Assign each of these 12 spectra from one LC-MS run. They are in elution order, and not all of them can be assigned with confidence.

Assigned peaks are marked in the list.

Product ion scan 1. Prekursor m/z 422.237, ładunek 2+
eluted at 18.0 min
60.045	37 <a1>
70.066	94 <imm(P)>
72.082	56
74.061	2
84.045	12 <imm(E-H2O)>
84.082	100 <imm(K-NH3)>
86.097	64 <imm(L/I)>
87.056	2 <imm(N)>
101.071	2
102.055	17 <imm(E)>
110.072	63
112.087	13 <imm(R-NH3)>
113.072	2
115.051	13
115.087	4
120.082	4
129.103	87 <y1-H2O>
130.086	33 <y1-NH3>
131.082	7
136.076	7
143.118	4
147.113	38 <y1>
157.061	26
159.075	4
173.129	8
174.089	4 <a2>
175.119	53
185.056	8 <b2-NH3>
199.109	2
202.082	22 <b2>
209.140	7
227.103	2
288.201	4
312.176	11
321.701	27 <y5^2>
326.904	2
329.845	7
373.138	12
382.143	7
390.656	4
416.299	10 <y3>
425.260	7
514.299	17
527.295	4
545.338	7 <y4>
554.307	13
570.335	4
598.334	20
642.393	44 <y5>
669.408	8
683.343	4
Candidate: SNPELRK
ID confidence: low

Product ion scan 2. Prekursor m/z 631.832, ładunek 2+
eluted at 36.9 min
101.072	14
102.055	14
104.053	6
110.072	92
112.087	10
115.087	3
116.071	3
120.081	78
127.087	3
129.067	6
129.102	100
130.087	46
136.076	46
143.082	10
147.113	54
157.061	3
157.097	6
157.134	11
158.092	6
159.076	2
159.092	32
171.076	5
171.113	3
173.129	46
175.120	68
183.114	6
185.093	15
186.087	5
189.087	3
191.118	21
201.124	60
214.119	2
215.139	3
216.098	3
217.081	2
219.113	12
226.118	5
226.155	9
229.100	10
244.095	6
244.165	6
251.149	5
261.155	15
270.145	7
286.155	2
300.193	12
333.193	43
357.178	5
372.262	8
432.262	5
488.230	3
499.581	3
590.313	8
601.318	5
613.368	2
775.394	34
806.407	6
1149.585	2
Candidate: no reliable match

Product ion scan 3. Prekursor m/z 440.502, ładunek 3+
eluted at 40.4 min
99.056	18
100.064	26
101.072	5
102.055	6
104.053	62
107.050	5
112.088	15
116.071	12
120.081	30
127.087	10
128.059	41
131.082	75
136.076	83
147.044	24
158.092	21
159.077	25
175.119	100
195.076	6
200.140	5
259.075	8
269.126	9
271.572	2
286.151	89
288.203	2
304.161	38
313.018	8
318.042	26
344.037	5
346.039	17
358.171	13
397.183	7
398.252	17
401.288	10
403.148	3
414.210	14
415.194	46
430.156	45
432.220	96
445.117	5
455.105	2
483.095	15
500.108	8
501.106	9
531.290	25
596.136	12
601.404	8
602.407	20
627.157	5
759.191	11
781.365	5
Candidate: none found

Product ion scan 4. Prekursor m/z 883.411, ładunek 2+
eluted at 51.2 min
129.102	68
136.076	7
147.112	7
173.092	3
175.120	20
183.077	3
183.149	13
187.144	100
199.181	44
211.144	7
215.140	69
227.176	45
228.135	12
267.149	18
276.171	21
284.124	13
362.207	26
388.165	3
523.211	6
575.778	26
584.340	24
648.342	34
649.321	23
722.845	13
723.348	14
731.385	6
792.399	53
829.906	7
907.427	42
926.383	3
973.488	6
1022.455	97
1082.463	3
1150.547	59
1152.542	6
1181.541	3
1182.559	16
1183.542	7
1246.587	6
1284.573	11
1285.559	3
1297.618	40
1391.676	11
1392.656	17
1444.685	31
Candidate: no confident match

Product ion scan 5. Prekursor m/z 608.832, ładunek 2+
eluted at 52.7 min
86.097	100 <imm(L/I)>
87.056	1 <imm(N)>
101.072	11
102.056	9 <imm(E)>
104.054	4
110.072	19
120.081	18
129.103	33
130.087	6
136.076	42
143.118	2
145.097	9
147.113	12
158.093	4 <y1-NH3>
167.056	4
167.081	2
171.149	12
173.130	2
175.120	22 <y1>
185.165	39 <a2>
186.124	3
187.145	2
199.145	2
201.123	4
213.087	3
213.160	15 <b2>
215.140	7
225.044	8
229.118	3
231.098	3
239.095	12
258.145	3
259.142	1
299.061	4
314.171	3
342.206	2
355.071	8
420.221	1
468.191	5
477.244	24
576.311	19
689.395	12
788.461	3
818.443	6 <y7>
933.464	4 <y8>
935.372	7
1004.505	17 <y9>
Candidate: VIADSIENLSR
ID confidence: low

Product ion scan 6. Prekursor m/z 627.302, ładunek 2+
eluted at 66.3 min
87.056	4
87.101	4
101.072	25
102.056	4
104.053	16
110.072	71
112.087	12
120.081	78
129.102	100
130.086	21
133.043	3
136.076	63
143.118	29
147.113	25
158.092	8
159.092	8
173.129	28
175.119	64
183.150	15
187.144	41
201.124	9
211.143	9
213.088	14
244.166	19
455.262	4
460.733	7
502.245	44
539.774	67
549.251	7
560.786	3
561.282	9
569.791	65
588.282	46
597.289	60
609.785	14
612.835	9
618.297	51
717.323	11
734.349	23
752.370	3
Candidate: unassigned

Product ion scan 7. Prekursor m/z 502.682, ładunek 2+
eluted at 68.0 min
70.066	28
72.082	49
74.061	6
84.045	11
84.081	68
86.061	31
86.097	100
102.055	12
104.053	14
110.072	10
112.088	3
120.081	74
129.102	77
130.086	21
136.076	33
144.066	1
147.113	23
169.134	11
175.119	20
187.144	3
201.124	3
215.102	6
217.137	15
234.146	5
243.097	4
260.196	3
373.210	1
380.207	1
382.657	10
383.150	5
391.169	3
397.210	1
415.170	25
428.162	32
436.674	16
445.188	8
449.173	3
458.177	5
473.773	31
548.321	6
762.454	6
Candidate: no peptide assigned

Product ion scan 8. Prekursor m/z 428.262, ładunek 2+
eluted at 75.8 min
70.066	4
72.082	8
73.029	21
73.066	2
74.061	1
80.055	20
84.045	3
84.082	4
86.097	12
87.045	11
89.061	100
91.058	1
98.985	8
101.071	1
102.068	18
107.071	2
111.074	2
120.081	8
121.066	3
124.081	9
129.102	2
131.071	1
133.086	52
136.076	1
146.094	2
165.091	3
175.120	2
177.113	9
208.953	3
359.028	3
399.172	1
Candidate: no reliable match

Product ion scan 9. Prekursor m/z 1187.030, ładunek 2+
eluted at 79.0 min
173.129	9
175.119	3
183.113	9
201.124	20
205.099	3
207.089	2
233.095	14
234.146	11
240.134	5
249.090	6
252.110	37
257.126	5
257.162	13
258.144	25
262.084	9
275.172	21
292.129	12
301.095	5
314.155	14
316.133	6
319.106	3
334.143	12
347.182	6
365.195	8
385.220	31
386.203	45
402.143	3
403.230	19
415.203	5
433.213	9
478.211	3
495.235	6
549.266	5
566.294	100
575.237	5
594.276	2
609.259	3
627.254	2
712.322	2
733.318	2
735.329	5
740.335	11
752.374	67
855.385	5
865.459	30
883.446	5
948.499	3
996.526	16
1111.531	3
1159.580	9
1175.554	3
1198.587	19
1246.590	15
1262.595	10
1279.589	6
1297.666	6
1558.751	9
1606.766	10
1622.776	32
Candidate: not identified

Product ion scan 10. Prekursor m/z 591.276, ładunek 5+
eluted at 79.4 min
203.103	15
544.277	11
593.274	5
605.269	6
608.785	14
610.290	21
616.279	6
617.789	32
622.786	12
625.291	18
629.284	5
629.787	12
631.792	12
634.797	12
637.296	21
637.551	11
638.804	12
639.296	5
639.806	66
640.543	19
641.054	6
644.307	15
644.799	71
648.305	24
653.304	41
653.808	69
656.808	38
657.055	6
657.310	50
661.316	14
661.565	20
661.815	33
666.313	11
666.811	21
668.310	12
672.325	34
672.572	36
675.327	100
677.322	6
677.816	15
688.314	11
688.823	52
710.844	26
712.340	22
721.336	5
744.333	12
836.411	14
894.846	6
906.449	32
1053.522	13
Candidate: no confident match

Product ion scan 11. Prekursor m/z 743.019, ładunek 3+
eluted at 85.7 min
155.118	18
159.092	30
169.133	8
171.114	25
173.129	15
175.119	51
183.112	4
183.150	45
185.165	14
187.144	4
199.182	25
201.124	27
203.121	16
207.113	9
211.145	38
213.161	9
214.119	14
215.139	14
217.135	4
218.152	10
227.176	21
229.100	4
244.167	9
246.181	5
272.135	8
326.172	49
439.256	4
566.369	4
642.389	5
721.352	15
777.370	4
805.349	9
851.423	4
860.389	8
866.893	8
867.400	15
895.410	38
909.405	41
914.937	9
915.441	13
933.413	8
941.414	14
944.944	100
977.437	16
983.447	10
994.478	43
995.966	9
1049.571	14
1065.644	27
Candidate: unassigned

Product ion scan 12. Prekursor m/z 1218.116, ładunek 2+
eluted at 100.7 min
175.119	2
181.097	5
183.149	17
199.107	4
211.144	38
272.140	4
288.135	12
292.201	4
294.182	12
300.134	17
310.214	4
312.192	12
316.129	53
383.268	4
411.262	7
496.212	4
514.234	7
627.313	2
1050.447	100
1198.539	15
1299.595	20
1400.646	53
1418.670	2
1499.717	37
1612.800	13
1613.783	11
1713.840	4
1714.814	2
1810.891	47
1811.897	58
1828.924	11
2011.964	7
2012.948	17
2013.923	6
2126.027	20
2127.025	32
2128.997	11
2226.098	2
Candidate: not identified

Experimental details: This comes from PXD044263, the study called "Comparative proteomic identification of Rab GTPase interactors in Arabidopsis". The biological source of the sample is Arabidopsis thaliana. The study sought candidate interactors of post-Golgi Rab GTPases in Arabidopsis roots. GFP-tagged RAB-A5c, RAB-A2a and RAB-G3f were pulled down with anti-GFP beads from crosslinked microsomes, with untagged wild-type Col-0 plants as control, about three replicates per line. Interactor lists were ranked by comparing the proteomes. Sample details: strain: Col-0; material: roots; treatment: naphthyl acetic acid; dose: 5 µM; time: 3 days after treatment (17 days growth); medium: 0.3x Murashige and Skoog, 1% sucrose, liquid; extract: anti-GFP co-immunoprecipitation of crosslinked microsomes. Proteolysis: trypsin. Acquisition instrument: Q Exactive.